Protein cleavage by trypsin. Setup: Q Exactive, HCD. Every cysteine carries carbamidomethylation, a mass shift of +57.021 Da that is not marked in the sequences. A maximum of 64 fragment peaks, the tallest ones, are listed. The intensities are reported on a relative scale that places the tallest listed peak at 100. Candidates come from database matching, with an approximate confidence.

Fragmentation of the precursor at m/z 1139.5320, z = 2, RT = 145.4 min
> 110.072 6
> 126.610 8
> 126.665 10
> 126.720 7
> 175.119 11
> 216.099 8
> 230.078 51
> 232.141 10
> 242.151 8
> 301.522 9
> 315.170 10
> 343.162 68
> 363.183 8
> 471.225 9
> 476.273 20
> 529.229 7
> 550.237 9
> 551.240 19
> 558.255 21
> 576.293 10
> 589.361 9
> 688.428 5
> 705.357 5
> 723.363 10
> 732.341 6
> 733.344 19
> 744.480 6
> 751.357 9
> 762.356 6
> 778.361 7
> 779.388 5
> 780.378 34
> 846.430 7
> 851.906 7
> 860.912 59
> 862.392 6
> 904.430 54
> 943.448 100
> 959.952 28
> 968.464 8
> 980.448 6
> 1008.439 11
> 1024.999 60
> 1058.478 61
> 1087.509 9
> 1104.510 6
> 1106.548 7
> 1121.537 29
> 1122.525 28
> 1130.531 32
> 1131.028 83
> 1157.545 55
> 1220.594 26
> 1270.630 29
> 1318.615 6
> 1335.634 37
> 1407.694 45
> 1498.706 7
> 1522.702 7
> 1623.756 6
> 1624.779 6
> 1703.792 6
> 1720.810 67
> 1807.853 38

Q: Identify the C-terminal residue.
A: The residue is arginine (R).

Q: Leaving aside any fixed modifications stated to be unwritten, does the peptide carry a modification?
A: No modification to report.

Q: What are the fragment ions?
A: y1 = 175.12; y2 = 232.14; y3 = 363.18; y6 = 576.29; y7 = 723.36; y8 = 780.38; y9 = 943.45; y10 = 1058.48; y11 = 1157.55; y12 = 1270.63; y13 = 1407.69; y14 = 1522.70; y15 = 1623.76; y16 = 1720.81; y16(2+) = 860.91; y17 = 1807.85; y17(2+) = 904.43; y18(2+) = 968.46; y19(2+) = 1025.00; b2 = 230.08; b3 = 343.16; b4 = 471.23; b5 = 558.26; b9 = 1008.44; b10 = 1121.54; b11 = 1220.59; b12 = 1335.63; b13 = 1498.71; b14(2+) = 778.36; y16-17 = 1703.79; y16-18(2+) = 851.91; y18-17(2+) = 959.95; b10-17 = 1104.51; b12-17 = 1318.62; a3 = 315.17; a9 = 980.45; precursor-18(2+) = 1130.53; precursor-17(2+) = 1131.03; internal QS = 216.10; internal IQ = 242.15; imm(H) = 110.07

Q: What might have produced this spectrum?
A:
#1 NDIQSPTDHLVDYGFGGVMGR	firm

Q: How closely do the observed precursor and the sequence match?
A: Using the theoretical m/z of 1139.5315, one obtains an error of +0.4 ppm.

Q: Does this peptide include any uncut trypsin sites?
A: Zero missed sites.

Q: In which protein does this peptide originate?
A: SLIT-ROBO Rho GTPase-activating protein 3 (SRGAP3, A0A1D5PJ10, Gallus gallus), residues 833 to 853 (shared; other genes: 1).

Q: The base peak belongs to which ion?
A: mz=943.448; ion=y9; description=the last 9 residues (YGFGGVMGR), charge 1+